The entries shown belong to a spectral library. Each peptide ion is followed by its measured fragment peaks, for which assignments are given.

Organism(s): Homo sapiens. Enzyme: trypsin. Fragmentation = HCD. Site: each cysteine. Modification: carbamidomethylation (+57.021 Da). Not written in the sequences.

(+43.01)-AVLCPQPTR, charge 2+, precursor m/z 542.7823
129.102, 1%;
131.118, 6%;
133.043, 6% imm C(cam);
143.118, 3%;
147.112, 2%;
158.092, 1% y1-NH3;
171.113, 4%;
175.119, 6% y1;
185.165, 4% internal-VL-CO;
186.124, 8% a2;
198.124, 1% internal-PQ-CO;
204.134, 1%;
213.160, 3% internal-VL;
214.119, 47% b2;
216.133, 1%;
226.119, 4% internal-PQ;
246.127, 4% internal-LC-CO;
257.095, 2%;
258.091, 1% internal-CP;
259.139, 1% y2-NH3;
274.122, 6% internal-LC;
282.181, 2%;
284.196, 2%;
291.155, 1% y5-NH3++;
299.207, 2% a3;
299.669, 6% y5++;
313.187, 2%;
327.202, 14% b3;
338.182, 1%;
353.217, 1%;
356.193, 12% y3-NH3;
369.121, 1%;
370.679, 2% y6-H2O++;
373.191, 1% internal-VLC;
373.219, 16% y3;
379.684, 5% y6++;
386.149, 5% internal-CPQ;
424.219, 1% internal-PQPT;
484.250, 2% y4-NH3;
501.277, 4% y4;
560.794, 1%;
563.289, 1%;
580.319, 2% y5-H2O;
581.305, 5% y5-NH3;
598.330, 100% y5;
740.351, 2% y6-H2O;
741.336, 5% y6-NH3;
758.361, 50% y6;
855.247, 1%;
871.445, 33% y7;
919.372, 1%;
970.511, 3% y8;
1027.747, 1%
Conf.: almost certain, 99%

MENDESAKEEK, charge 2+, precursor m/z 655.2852
102.056, 14% imm E;
104.054, 79% imm M;
110.072, 13%;
129.103, 49% y1-H2O;
130.087, 26% y1-NH3;
147.113, 43% y1;
170.064, 8%;
175.120, 8%;
188.075, 38%;
209.105, 14%;
230.078, 5% internal-ND;
233.096, 100% a2;
234.146, 9%;
258.145, 19% y2-H2O;
261.091, 79% b2;
276.156, 19% y2;
359.121, 7% internal-END;
375.134, 7% b3;
387.190, 14% y3-H2O;
395.205, 7%;
396.208, 8%;
405.202, 16% y3;
486.287, 25%;
490.159, 15% b4;
513.298, 5%;
525.243, 27% y9++;
527.988, 8%;
528.319, 6%;
533.294, 14% y4;
541.260, 5%;
542.270, 45%;
549.983, 17%;
559.337, 5%;
565.003, 31%;
565.339, 29%;
565.671, 17%;
580.025, 39%;
580.356, 30%;
580.679, 7%;
580.758, 18% y10-H2O++;
589.763, 20% y10++;
604.333, 7% y5;
624.317, 5%;
627.356, 24%;
637.338, 6%;
637.764, 7%;
638.373, 5%;
646.285, 18% precursor-H2O++;
646.773, 21% precursor-NH3++;
691.363, 29% y6;
802.388, 8% y7-H2O;
820.404, 28% y7;
921.397, 6%;
935.433, 33% y8;
943.441, 6%;
1032.434, 18%;
1033.462, 5%;
1034.409, 6% b9;
1049.480, 70% y9;
1160.523, 6% y10-H2O;
1161.475, 5%;
1163.448, 6% b10;
1178.507, 17% y10;
1179.524, 19%
Conf.: almost certain, 99%